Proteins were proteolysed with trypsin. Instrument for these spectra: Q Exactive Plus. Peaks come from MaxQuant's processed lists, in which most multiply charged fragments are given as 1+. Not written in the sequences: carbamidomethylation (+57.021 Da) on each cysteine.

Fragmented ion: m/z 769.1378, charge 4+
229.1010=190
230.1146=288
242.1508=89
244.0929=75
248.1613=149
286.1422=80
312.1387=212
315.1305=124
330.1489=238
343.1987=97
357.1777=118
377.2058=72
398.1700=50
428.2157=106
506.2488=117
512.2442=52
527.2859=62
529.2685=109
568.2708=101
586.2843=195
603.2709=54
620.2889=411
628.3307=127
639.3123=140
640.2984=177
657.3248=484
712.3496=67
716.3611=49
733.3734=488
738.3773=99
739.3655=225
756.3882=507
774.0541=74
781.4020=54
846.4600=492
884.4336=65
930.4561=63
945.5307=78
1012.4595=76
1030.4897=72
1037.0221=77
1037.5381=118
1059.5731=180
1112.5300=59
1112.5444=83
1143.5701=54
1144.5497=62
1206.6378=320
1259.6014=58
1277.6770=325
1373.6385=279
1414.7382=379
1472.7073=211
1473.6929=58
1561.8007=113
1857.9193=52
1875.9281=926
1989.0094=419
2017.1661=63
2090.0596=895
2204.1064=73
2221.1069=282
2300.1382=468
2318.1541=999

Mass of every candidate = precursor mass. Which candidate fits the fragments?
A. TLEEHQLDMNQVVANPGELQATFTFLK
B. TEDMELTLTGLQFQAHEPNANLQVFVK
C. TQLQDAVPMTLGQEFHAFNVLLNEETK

(C)

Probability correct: 99%
Marked peaks: y20 (2318.1541), y16 (1875.9281), y18 (2090.0596), b7 (756.3882), y7 (846.4600), y6 (733.3734), b6 (657.3248), y20-H2O (2300.1382), y17 (1989.0094), y5 (620.2889), y12 (1414.7382), y11 (1277.6770), y10 (1206.6378), b2 (230.1146), y19 (2221.1069), PMT internal (330.1489), b7-NH3 (739.3655), PMT-H2O internal (312.1387), b5 (586.2843), PM internal (229.1010), y9 (1059.5731), b6-NH3 (640.2984), y2 (248.1613), b6-H2O (639.3123), QDA internal (315.1305), LQD internal (357.1777), y4 (506.2488), y13 (1561.8007), LQDA internal (428.2157), b5-H2O (568.2708), b7-H2O (738.3773), b3 (343.1987), QL internal (242.1508), DAV internal (286.1422), y8 (945.5307), y18-NH3 2+ (1037.0221), QD internal (244.0929), y3 (377.2058), y5-NH3 (603.2709), y13 2+ (781.4020), y16-H2O (1857.9193)